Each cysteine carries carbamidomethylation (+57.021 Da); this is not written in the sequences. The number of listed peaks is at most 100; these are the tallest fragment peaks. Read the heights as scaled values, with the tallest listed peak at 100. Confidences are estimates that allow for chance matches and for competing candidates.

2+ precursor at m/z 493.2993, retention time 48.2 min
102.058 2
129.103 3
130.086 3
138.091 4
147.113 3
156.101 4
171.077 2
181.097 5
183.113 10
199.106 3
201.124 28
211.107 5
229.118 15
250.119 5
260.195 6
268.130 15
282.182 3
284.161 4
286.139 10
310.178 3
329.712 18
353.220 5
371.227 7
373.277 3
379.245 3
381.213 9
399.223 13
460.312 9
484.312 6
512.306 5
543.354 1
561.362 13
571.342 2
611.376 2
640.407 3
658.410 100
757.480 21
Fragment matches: 147.113 y1+, 260.195 y2+, 373.277 y3+, 460.312 y4+, 561.362 y5+, 658.410 y6+, 329.712 y6++, 757.480 y7+, 379.245 y7++, 229.118 b2+, 129.103 y1-H2O+, 130.086 y1-NH3+, 543.354 y5-H2O+, 640.407 y6-H2O+, 211.107 b2-H2O+, 310.178 b3-H2O+, 201.124 a2+, 181.097 int(PT-H2O), 199.106 int(PT), 268.130 int(PTS-H2O), 286.139 int(PTS), 399.223 int(PTSL), 512.306 int(PTSLL)
Top hit: EVVPTSLLK
P(correct): 0.99
Modified residues: none; Monoisotopic mass: 984.5855 Da; Mass error: -1.5 ppm; Matched intensity: 81%; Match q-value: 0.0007; Precursor neutral mass: 984.584 Da

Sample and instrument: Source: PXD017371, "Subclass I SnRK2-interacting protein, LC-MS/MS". The sample was sourced from Arabidopsis thaliana. Subclass I SnRK2-GFP or GFP-only expressing Arabidopsis seedlings were treated with mannitol and immunoprecipitated with anti-GFP beads to find interacting proteins. Identified by LC-MS/MS, with GFP-only plants as the control for nonspecific binders. Co-IP with anti-GFP MicroBeads, in-gel Trypsin/Lys-C digestion, GL-Tip SDB/GC desalting; nanoLC (C18 monolithic column) with TripleTOF 5600, top 20 data-dependent MS/MS. Protein cleavage by trypsin. The mass spectrometer was TripleTOF 5600.